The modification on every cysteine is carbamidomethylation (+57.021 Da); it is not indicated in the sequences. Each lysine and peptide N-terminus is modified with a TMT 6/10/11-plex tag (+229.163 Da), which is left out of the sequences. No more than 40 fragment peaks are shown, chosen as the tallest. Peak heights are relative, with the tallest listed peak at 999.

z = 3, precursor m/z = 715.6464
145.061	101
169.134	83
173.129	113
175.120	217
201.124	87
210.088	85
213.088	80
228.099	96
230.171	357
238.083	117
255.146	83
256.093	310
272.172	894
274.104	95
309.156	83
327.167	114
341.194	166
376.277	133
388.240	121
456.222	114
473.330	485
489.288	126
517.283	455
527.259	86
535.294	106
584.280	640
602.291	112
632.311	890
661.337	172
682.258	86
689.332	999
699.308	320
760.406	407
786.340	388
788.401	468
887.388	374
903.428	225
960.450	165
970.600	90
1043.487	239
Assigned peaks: -
Best hit: not identified

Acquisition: Sample species: Mus musculus. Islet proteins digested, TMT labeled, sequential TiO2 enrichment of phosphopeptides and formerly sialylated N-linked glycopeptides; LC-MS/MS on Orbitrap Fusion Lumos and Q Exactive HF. The sample: strain: C57BL/6J; material: pancreatic islets.